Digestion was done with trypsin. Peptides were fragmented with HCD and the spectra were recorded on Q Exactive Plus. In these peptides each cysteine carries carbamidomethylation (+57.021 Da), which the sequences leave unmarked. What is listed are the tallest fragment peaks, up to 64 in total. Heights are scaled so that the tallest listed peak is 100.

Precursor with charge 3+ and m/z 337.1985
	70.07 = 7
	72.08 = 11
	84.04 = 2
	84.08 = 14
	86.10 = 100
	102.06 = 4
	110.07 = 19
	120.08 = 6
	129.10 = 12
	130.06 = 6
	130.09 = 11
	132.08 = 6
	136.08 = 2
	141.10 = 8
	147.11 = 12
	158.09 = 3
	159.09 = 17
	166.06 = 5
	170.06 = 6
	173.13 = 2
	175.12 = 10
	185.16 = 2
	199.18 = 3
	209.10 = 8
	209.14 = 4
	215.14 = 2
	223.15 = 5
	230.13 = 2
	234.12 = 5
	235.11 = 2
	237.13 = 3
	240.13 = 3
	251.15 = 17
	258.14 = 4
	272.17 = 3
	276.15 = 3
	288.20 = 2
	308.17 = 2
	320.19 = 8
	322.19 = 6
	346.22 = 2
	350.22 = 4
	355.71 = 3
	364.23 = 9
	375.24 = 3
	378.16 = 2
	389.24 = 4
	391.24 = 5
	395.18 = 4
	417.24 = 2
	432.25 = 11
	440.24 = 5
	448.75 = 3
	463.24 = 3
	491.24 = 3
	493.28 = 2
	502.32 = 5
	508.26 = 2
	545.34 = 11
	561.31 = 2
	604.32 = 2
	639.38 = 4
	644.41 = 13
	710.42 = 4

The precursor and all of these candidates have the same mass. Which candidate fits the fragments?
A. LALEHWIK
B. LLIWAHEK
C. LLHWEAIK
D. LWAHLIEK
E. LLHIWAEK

Pick D, LWAHLIEK. Match counts for b and y ions: 2 for A, 3 for B, 3 for C, 10 for D and 4 for E.

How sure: 0.99
Peak assignments: 147.11 (y1); 276.15 (y2); 389.24 (y3); 502.32 (y4); 639.38 (y5); 320.19 (y5 2+); 710.42 (y6); 355.71 (y6 2+); 448.75 (y7 2+); 508.26 (b4); 129.10 (y1-H2O); 130.09 (y1-NH3); 258.14 (y2-H2O); 440.24 (y7-NH3 2+); 272.17 (a2); 209.10 (AH internal); 223.15 (HL-CO internal); 251.15 (HL internal); 322.19 (AHL internal); 364.23 (HLI internal); 395.18 (WAH internal); 493.28 (HLIE internal); 84.04 (Imm-E-H2O); 84.08 (Imm-K-NH3); 86.10 (Imm-L/I); 102.06 (Imm-E); 110.07 (Imm-H); 159.09 (Imm-W)